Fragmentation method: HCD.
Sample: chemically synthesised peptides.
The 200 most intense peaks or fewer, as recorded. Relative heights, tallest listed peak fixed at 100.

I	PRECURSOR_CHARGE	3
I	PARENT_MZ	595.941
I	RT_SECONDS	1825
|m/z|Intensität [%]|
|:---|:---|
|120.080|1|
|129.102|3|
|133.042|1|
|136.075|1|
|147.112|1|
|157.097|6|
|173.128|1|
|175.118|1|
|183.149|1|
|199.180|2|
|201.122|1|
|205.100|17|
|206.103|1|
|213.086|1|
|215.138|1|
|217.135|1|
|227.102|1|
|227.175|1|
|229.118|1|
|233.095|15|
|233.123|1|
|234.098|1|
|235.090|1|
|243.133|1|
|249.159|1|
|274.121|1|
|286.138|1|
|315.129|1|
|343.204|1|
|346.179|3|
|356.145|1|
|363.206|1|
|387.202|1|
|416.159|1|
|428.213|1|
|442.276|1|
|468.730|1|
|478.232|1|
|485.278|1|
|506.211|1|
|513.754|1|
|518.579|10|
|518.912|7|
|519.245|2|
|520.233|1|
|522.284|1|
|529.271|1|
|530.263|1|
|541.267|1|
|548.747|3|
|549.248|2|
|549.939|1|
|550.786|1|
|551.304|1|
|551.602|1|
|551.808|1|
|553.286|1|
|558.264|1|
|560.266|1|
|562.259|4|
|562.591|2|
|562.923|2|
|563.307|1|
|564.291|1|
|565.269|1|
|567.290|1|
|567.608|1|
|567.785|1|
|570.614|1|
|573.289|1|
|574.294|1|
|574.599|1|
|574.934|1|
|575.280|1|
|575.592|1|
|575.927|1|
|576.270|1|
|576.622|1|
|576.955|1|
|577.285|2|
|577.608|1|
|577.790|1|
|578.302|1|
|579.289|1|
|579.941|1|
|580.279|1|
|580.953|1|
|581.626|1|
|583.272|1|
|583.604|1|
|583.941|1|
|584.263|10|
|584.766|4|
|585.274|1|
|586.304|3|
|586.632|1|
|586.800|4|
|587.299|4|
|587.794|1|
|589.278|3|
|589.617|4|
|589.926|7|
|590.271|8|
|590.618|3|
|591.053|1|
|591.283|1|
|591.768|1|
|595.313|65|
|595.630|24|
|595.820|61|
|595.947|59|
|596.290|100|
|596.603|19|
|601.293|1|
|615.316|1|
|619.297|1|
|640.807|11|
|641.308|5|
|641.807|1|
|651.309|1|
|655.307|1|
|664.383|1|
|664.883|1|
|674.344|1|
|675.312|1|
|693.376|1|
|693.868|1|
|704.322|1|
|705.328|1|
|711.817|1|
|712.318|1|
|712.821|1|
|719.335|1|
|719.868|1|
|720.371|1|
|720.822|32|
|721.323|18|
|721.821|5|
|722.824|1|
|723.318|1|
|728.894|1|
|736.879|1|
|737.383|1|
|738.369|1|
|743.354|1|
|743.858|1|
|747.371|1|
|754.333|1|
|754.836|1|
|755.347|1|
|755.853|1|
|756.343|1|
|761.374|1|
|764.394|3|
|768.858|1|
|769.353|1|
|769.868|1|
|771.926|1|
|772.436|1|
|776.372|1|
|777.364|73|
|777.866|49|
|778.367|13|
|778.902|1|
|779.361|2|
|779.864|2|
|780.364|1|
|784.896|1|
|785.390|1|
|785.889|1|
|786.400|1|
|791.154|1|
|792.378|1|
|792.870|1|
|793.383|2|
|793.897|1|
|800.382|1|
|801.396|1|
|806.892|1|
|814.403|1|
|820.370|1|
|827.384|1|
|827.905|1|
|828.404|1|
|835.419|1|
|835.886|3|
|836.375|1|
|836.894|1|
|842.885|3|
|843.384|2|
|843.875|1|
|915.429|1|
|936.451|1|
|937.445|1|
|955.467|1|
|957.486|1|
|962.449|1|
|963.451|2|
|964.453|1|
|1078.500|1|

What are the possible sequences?
TMLC(cam)LAC(cam)GQSMRTEK, secure

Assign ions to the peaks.
129.102 y1-H2O, 133.042 immonium C(cam), 147.112 y1, 205.100 a2, 206.103 a2 13C, 233.095 b2, 234.098 b2 13C, 274.121 int LC(cam), 346.179 b3, 468.730 y8^2+, 506.211 b4, 518.579 y13^3+, 518.912 y13^3+ 13C, 519.245 y13^3+ 13C2, 548.747 y9^2+, 549.248 y9^2+ 13C, 562.259 y14^3+, 562.591 y14^3+ 13C, 562.923 y14^3+ 13C2, 584.263 y10^2+, 584.766 y10^2+ 13C, 590.271 precursor-NH3^3+, 619.297 b5, 640.807 y11^2+, 641.308 y11^2+ 13C, 641.807 y11^2+ 13C2, 711.817 y12-H2O^2+, 712.318 y12-H2O^2+ 13C, 712.821 y12-H2O^2+ 13C2, 720.822 y12^2+, 721.323 y12^2+ 13C, 721.821 y12^2+ 13C2, 768.858 y13-NH3^2+, 769.353 y13-NH3^2+ 13C, 777.364 y13^2+, 777.866 y13^2+ 13C, 778.367 y13^2+ 13C2, 842.885 y14^2+, 843.384 y14^2+ 13C, 936.451 y8